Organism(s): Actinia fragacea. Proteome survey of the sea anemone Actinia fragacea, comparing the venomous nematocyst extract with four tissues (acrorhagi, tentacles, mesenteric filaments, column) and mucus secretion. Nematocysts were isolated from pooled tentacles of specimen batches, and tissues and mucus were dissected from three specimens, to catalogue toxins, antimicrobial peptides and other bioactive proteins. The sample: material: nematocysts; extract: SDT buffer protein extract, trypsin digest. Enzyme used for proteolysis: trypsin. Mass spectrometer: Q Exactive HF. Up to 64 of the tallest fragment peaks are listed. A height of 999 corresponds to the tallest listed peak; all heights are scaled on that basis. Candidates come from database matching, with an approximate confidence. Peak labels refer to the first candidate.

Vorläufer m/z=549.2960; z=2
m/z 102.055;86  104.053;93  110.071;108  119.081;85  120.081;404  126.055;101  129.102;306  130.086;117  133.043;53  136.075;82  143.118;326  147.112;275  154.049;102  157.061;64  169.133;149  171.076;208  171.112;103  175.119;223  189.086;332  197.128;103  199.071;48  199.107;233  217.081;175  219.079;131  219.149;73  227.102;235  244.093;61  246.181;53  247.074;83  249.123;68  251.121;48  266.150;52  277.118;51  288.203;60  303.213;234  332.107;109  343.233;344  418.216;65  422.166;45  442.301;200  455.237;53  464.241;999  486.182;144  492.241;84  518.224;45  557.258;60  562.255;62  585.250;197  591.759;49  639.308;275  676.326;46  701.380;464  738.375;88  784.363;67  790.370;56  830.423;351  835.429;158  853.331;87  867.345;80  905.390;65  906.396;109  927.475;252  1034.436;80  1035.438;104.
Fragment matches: 147.112 (y1 +K), 246.181 (y2 +V), 343.233 (y3 +P), 442.301 (y4 +V), 701.380 (y7 +GSD), 830.423 (y8 +E), 927.475 (y9 +P), 464.241 (y9^2), 171.112 (b2 +AV), 129.102 (y1-H2O), 130.086 (y1-NH3), 455.237 (y9-H2O^2), 143.118 (a2), 486.182 (int(PEGSD)), 585.250 (int(PEGSDV)), 102.055 (immonium E)
Sequence: AVPEGSDVPVK
Confidence: 99%
Modified residues: none; Molecular formula: C48H80N12O17; Error: +0.9 ppm; Backbone bonds with an ion: 7 of 10; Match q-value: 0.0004; Measured neutral mass: 1096.577 Da